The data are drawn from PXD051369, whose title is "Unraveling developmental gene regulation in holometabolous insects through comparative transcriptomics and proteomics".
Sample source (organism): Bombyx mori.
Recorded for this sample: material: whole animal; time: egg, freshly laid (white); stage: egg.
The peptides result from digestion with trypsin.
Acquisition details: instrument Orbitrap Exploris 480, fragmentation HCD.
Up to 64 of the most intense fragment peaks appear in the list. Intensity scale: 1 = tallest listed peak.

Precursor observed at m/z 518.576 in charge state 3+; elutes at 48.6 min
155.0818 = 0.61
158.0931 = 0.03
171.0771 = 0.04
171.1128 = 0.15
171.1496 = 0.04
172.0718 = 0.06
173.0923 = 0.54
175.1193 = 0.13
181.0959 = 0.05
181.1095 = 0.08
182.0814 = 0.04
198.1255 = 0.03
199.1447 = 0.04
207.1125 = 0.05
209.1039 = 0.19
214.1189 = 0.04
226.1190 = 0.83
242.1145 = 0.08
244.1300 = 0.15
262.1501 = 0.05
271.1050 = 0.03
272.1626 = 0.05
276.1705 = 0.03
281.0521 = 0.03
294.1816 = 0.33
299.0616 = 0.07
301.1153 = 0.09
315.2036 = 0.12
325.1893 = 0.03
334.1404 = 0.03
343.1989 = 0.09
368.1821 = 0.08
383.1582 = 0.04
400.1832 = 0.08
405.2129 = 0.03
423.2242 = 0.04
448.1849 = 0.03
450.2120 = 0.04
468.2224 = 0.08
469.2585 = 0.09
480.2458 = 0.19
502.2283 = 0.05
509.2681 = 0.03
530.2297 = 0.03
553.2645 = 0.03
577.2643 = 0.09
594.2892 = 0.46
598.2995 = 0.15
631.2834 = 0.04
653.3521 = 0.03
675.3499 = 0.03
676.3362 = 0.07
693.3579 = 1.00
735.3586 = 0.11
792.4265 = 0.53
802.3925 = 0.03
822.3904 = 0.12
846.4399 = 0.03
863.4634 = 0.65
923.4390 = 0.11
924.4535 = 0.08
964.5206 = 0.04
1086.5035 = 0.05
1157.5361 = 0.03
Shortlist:
* HATSAYTSHEFFR (prob. 0.99)
Monoisotopic mass: 1552.7059 Da | Explained intensity: 15% | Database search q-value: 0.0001 | Observed mass: 1552.706 Da
Peaks accounted for: {"y1": 175.1193, "y3": 469.2585, "y4": 598.2995, "y5": 735.3586, "y5²⁺": 368.1821, "y6": 822.3904, "y7": 923.4390, "y8": 1086.5035, "y9": 1157.5361, "b2": 209.1039, "b5": 468.2224, "b6": 631.2834, "y1-NH3": 158.0931, "b5-H2O": 450.2120, "a2": 181.1095}
Probably co-isolated: ATAVVNGEFK/2 at m/z 518.28, with b2 173.0923, b3 244.1300, y2 294.1816, b4 343.1989, y3 423.2242, y4 480.2458, y5 594.2892, y6 693.3579, y7 792.4265, y8 863.4634